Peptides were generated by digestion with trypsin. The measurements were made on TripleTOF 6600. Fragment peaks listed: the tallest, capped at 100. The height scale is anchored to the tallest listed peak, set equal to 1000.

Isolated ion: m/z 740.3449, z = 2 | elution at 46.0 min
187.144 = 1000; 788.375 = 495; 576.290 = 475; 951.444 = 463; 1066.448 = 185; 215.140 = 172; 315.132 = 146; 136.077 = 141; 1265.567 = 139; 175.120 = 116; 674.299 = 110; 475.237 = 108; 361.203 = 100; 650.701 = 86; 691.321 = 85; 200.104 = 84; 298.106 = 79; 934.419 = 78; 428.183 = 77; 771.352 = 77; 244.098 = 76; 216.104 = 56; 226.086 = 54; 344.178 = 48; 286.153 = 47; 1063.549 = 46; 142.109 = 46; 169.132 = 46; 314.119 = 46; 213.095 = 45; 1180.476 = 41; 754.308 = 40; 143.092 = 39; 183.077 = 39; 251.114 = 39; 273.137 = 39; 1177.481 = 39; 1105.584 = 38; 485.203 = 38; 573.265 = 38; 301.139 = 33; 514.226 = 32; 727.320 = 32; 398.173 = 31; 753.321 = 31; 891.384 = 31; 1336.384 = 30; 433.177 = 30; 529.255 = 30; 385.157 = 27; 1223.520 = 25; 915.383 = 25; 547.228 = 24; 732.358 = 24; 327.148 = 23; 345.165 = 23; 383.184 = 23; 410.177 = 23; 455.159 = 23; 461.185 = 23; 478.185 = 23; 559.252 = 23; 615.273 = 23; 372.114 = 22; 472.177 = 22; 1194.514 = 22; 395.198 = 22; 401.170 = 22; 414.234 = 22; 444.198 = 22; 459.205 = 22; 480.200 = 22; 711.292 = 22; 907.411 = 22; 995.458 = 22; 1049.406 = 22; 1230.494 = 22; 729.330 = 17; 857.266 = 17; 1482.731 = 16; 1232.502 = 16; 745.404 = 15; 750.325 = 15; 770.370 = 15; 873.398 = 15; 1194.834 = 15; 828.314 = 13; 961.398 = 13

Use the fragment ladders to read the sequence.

Precursor m/z 740.3449 at 2+ works out to 1478.675 Da neutral mass.

Beginning at water plus a proton (19.018), read the y ions from the C-terminus:
y1 175.120: +156.102 = R
y2 361.203: +186.083 = W
y3 475.237: +114.034 = N
y4 576.290: +101.053 = T
y5 691.321: +115.031 = D
y6 788.375: +97.054 = P
y7 951.444: +163.069 = Y
y9 1194.514: +243.070 = tentatively D + Q, or E + N, order unknown
y10 1265.567: +71.053 = A
From the final y ion to the whole peptide (MH+): 214.12 = tentatively L/I + T, order unknown

b ladder (N-terminus first), start = proton (1.007):
b2 215.140: +214.133 = tentatively L/I + T, order unknown
b4 414.234: +199.094 = tentatively A + Q, order unknown
b5 529.255: +115.021 = D

From b 414.234, y 1194.514 and the neutral mass: 128.06 = Q

Reading, N- to C-terminus: {214.133}AQDYPDTNWR (unresolved stretches are given as masses).

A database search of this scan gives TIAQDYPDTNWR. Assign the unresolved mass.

Gap 214.133 -> TI (214.132)
The whole peptide comes to 1478.679 Da, against 1478.675 measured.

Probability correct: 99%
Peak annotations:
- imm Y, 136.08
- y1, 175.12
- a2, 187.14
- int(AQ), 200.10
- b2, 215.14
- int(AQD), 315.13
- y2-NH3, 344.18
- y2, 361.20
- b4, 414.23
- int(PDTN), 428.18
- y3, 475.24
- b5, 529.26
- y4-NH3, 559.25
- y4, 576.29
- y5-NH3, 674.30
- y5, 691.32
- y6-H2O, 770.37
- b7-H2O, 771.35
- y6, 788.38
- y7-NH3, 934.42
- y7, 951.44
- y8, 1066.45
- y9-NH3, 1177.48
- y9, 1194.51
- y10, 1265.57